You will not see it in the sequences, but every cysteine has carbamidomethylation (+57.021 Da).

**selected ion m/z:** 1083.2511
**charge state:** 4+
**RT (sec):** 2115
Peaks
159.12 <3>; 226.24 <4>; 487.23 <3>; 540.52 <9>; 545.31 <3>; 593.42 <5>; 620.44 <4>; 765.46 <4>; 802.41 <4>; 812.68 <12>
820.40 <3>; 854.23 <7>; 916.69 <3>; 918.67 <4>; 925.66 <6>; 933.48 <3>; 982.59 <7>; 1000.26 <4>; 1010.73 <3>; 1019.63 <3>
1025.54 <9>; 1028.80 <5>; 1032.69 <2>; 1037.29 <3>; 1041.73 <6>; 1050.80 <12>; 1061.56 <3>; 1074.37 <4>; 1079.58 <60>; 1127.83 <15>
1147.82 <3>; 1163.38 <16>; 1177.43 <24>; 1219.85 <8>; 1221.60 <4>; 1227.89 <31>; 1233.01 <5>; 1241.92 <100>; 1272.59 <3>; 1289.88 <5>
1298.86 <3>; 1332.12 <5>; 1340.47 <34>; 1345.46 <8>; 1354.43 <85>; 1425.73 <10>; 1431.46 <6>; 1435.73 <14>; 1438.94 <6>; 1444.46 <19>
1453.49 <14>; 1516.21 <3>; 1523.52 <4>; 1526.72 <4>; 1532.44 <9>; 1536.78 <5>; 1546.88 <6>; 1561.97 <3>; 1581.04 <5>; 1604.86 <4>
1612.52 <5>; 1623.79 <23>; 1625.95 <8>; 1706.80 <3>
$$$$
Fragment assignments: [(593.42, "y(5)"), (765.46, "y(7) +GD"), (925.66, "y(8) +C"), (982.59, "y(9) +G"), (1079.58, "y(10) +P"), (540.52, "y(10)^2+"), (620.44, "y(11)^2+ +C"), (1425.73, "y(12) +W"), (1526.72, "y(13) +T"), (1623.79, "y(14) +P"), (812.68, "y(14)^2+"), (1435.73, "b(13)"), (1706.80, "b(15) +RD"), (918.67, "b(16)^2+ +E"), (1000.26, "b(17)^2+ +Y"), (1050.80, "b(18)^2+ +T"), (1127.83, "b(20)^2+ +PG"), (1177.43, "b(21)^2+ +V"), (1354.43, "b(24)^2+ +EPQ"), (1453.49, "b(26)^2+ +PT"), (1221.60, "y(11)-18"), (1444.46, "b(26)-18^2+"), (1025.54, "b(27)-18^3+ or b(27)-17^3+"), (1241.92, "b(22)^2+ or y(32)^3+"), (159.12, "W immonium")]
Best hit: STFSAIGEEREIDRDEYTPGVEPQPTWCPGCGDFSVLK
Assignment confidence: 99%
Molecular formula: C188H281N49O65S2 | Monoisotopic mass: 4328.9631 Da | Share of listed intensity explained: 65% | Backbone bonds with an ion: 16 of 37 | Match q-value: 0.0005 | Measured neutral mass: 4328.975 Da

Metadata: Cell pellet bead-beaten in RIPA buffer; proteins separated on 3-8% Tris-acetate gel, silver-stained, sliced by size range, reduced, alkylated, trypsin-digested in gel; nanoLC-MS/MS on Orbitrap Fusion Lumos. Sample details: run type: fraction series; organism: Candidatus Nanohaloarchaeum antarcticus with Halorubrum lacusprofundi (enrichment co-culture); material: cells (whole cell protein extract); extract: SDS-PAGE gel slice, in-gel trypsin digest; fraction: gel slice below 52 kDa. The protein sample was treated with trypsin for digestion. Instrument: Orbitrap Fusion Lumos. Low-resolution MS/MS; allow 0.5 m/z on fragment masses.